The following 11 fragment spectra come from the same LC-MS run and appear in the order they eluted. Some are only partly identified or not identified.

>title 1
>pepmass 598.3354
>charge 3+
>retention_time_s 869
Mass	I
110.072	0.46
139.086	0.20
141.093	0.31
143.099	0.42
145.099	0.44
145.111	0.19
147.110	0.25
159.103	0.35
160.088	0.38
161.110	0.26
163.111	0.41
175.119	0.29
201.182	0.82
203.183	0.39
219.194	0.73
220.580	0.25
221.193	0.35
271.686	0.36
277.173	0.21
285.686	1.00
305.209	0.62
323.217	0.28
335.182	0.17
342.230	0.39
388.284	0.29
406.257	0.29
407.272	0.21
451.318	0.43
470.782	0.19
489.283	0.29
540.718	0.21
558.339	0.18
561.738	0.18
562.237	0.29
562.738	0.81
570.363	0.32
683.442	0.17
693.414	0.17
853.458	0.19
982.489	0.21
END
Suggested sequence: K(+304.21)HLQEC(+57.02)NQK(+304.21)
How sure: 0.50
Other candidates: (+304.21)-KHLQEC(+57.02)NQK(+304.21), 0.35
The peaks do not settle the modification site.
Neutral mass: 1791.984 Da
Ions assigned for the leading candidate: {"285.69": "b2 2+", "305.21": "cleaved tag", "110.07": "imm. H", "451.32": "y1", "342.23": "b3 2+", "570.36": "b2", "406.26": "b4 2+", "277.17": "b2-NH3 2+", "982.49": "y5", "470.78": "b5 2+", "853.46": "y4", "693.41": "y3", "683.44": "b3"}

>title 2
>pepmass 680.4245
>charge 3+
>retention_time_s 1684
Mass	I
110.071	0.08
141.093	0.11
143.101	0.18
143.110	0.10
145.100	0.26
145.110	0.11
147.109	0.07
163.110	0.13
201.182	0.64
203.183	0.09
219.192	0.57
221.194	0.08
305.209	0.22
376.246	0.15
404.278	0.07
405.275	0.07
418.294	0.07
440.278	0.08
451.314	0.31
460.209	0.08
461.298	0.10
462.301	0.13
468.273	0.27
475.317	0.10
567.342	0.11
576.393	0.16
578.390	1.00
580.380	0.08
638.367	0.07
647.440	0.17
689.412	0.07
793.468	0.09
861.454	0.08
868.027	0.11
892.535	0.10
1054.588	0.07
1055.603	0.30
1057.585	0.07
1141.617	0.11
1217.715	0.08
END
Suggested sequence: (+304.21)-AVVN(+0.98)GDVK(+304.21)PVK(+304.21)
How sure: 0.85
Backbone bonds with an ion: 6 of 10
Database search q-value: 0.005
Neutral mass: 2038.252 Da
Order taken from the database: V3-N4, G5-D6, V7-K8, P9-V10
Ions assigned: {"451.31": "y1", "305.21": "cleaved tag", "647.44": "y3", "376.25": "b1", "475.32": "b2", "861.45": "b6", "689.41": "b4"}

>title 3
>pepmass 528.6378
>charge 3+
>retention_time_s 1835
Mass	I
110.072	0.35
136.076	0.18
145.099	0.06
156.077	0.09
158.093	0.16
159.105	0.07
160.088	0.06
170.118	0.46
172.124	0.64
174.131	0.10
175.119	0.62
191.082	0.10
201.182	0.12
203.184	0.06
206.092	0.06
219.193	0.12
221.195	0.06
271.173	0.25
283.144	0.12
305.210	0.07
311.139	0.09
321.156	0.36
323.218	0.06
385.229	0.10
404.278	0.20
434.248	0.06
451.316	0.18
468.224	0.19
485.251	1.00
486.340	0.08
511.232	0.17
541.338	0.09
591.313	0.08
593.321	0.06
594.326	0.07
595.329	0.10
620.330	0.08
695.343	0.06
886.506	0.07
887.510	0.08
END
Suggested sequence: (+304.21)-VHVEFTDK(+304.21) isolated at M+1
How sure: 0.95
Backbone bonds with an ion: 4 of 7
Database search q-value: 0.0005
Neutral mass: 1582.892 Da (M+1 peak)
Order taken from the database: V3-E4, F5-D7
Ions assigned: {"110.07": "imm. H", "271.17": "b2 2+", "404.28": "b1", "451.32": "y1", "385.23": "b4 2+", "541.34": "b2", "305.21": "cleaved tag"}

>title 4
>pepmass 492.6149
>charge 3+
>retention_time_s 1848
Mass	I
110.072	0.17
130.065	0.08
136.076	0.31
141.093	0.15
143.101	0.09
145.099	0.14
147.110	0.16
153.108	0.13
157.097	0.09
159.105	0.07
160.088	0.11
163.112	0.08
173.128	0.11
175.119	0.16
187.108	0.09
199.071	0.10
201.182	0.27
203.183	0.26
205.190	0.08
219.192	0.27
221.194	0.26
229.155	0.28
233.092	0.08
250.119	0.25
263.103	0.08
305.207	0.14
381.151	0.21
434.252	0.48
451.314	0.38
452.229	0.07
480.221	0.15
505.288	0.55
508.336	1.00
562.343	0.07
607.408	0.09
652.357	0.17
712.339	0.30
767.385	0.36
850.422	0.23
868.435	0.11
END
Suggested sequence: (+304.21)-EAFDTVGK(+304.21) isolated at M+1
How sure: 0.99
Backbone bonds with an ion: 7 of 7
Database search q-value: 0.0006
Neutral mass: 1474.823 Da (M+1 peak)
Order taken from the database: none
Ions assigned: {"508.34": "y2", "505.29": "b2", "434.25": "b1", "451.31": "y1", "767.39": "b4", "850.42": "b5-H2O", "652.36": "b3", "868.44": "b5", "157.10": "internal VG", "607.41": "y3", "263.10": "internal FD"}

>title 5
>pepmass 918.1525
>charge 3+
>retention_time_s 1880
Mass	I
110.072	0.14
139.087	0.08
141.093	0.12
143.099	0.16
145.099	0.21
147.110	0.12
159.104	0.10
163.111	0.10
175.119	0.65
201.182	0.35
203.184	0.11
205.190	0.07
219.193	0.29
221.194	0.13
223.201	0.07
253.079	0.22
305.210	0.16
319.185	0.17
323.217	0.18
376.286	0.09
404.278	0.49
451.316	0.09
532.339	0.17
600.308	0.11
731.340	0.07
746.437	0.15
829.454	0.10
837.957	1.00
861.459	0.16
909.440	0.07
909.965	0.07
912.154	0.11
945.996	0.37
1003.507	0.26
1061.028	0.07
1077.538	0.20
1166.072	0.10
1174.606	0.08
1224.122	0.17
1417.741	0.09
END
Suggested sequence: (+304.21)-VQVDN(+0.98)TDTRPIQLQTHPNVDR isolated at M+1
How sure: 0.90
Backbone bonds with an ion: 9 of 20
Neutral mass: 2751.436 Da (M+1 peak)
Order taken from the database: T6-D7, T8-R9, P10-H16, P17-D20
Ions assigned: {"837.96": "y14 2+", "175.12": "y1", "404.28": "b1", "946.00": "y16 2+", "1003.51": "y17 2+", "1077.54": "b7", "532.34": "b2", "861.46": "b5", "746.44": "b4", "110.07": "imm. H", "600.31": "y5", "912.15": "prec-NH3 3+", "1166.07": "y20-NH3 2+", "829.45": "y14-NH3 2+", "376.29": "a1", "1417.74": "y12", "1061.03": "y18 2+"}

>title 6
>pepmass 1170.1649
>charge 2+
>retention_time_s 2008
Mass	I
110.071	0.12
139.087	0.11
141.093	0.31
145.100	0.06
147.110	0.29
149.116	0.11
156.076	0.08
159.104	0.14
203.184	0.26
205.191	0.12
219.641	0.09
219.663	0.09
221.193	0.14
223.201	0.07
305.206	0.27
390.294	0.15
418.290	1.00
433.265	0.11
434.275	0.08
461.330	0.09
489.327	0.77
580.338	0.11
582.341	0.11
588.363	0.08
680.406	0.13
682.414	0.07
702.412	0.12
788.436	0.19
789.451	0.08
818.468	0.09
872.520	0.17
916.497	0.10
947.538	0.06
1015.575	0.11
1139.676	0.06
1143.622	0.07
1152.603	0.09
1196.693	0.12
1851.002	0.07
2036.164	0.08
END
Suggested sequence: (+304.21)-LAPSDQVQGPGIGINK(+304.21)H
How sure: 0.99
Backbone bonds with an ion: 11 of 16
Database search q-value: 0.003
Neutral mass: 2338.315 Da
Order taken from the database: P3-D5, P10-I12, G13-I14
Ions assigned: {"418.29": "b1", "489.33": "b2", "788.44": "b5", "872.52": "y5", "390.29": "a1", "110.07": "imm. H", "702.41": "y3", "1196.69": "y9", "1015.58": "b7", "916.50": "b6", "461.33": "a2", "156.08": "y1", "588.36": "y2", "1143.62": "b8", "1851.00": "y15", "1139.68": "y8"}

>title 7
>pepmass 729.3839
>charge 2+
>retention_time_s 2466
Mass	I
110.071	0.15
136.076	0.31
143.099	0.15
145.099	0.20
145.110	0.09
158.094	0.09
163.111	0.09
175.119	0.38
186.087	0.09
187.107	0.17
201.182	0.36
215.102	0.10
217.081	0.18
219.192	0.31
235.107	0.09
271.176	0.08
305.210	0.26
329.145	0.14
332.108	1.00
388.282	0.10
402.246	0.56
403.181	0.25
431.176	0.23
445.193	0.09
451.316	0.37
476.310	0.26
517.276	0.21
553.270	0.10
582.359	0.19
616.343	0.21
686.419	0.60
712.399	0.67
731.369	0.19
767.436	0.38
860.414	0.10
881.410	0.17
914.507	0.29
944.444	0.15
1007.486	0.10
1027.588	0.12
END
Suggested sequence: TDDVLFGQMK(+304.21)
How sure: 0.99
Backbone bonds with an ion: 7 of 9
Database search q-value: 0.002
Neutral mass: 1456.753 Da
Order taken from the database: T1-D2, G7-Q8
Ions assigned: {"332.11": "b3", "767.44": "y4", "451.32": "y1", "914.51": "y5", "305.21": "cleaved tag", "403.18": "a4", "431.18": "b4", "582.36": "y2", "217.08": "b2", "1027.59": "y6"}

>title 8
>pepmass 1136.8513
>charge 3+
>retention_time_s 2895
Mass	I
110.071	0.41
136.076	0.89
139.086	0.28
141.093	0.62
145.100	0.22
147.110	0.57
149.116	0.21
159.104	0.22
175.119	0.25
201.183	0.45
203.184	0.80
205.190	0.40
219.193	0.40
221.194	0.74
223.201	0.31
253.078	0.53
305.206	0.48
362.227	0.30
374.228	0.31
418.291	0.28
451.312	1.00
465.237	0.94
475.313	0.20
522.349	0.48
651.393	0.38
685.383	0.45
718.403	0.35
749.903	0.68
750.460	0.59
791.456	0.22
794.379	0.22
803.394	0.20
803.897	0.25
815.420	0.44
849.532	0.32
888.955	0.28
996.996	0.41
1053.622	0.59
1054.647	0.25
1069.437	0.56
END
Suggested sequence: (+304.21)-C(+57.02)PTMC(+57.02)DPSYYEC(+57.02)SANDVGFVVEAK(+304.21) isolated at M+1
How sure: 0.55
Other candidates: (+304.21)-C(+57.02)PTMC(+57.02)DPSYYEC(+57.02)SAN(+0.98)DVGFVVEAK(+304.21), 0.35
A deamidated peptide is hard to tell from a heavier isotope of the unmodified one.
Neutral mass: 3407.532 Da (M+1 peak)
Ions assigned for the leading candidate: {"451.31": "y1", "465.24": "b1", "136.08": "imm. Y", "750.46": "y4", "1053.62": "y7", "1069.44": "b6", "522.35": "y2", "651.39": "y3", "718.40": "y11-NH3 2+", "849.53": "y5", "794.38": "b4"}

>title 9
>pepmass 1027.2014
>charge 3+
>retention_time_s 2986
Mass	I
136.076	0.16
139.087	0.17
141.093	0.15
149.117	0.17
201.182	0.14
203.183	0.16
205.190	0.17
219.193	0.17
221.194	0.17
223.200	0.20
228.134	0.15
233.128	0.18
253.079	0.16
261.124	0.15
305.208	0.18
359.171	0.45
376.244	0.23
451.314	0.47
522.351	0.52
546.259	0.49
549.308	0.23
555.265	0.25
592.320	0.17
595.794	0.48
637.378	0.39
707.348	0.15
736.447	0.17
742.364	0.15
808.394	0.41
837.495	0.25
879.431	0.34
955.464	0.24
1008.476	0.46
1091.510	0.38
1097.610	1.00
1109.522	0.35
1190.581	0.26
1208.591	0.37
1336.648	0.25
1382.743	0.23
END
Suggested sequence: (+304.21)-ASESEAETVQFTIN(+0.98)GLPYTVDAK(+304.21)
How sure: 0.90
Backbone bonds with an ion: 15 of 22
Neutral mass: 3078.582 Da
Order taken from the database: S2-E3, S4-E5, F11-I13, N14-L16, P17-Y18
Ions assigned: {"1097.61": "y7", "522.35": "y2", "451.31": "y1", "1008.48": "b7", "808.39": "b5", "637.38": "y3", "1091.51": "b8-H2O", "1208.59": "b9", "1109.52": "b8", "879.43": "b6", "1190.58": "b9-H2O", "837.50": "y5", "1336.65": "b10", "1382.74": "y10", "376.24": "b1", "549.31": "y7 2+", "233.13": "internal PY-CO", "592.32": "b3", "736.45": "y4", "136.08": "imm. Y", "228.13": "internal VQ", "261.12": "internal PY"}

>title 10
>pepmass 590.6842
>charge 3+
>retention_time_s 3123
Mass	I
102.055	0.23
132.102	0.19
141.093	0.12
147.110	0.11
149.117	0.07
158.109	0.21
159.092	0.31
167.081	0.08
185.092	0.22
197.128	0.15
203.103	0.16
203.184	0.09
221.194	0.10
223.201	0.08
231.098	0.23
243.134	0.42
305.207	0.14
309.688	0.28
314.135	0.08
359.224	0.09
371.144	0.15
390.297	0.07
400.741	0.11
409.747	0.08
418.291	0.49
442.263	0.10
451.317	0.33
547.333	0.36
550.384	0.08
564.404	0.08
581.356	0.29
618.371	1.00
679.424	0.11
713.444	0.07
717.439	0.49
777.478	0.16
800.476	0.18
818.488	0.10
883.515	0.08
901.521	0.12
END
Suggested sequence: (+304.21)-LYPVWQDLK(+304.21)
How sure: 0.99
Backbone bonds with an ion: 6 of 8
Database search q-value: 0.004
Neutral mass: 1769.031 Da
Order taken from the database: P3-V4, W5-Q6
Ions assigned: {"418.29": "b1", "451.32": "y1", "159.09": "imm. W", "581.36": "b2", "777.48": "b4", "679.42": "y3", "564.40": "y2", "390.30": "a1"}

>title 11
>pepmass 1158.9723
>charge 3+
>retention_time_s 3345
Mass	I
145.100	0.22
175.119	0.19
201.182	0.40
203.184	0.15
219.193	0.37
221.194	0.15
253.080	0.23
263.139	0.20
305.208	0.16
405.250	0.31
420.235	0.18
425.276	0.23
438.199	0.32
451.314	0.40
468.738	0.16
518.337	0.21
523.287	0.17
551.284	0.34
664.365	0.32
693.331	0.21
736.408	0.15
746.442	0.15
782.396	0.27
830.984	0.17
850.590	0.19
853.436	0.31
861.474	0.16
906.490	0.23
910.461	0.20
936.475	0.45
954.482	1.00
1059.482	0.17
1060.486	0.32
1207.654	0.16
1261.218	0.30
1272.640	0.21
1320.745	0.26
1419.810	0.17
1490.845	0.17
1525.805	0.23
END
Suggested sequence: (+304.21)-SNFEATPPPILIDNGLAVLENDK(+304.21)IER isolated at M+1
How sure: 0.65
Other candidates: (+304.21)-SNFEATPPPILIDN(+0.98)GLAVLENDK(+304.21)IER, 0.20
A deamidated peptide is hard to tell from a heavier isotope of the unmodified one.
Neutral mass: 3473.895 Da (M+1 peak)
Ions assigned for the leading candidate: {"954.48": "b6", "936.48": "b6-H2O", "853.44": "b5", "405.25": "internal PPPI", "782.40": "b4", "1320.75": "y8", "425.28": "y4 2+", "518.34": "internal PPPIL", "175.12": "y1", "830.98": "y12 2+", "1490.85": "y10", "1419.81": "y9", "1207.65": "y7"}

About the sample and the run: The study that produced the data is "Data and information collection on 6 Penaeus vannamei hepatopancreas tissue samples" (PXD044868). Sampled organism(s): Penaeus vannamei. Conditions of this sample: material: hepatopancreas; treatment: white spot syndrome virus infection; time: 12 h post infection. Proteins were subjected to digestion with trypsin. Instrument = Q Exactive HF.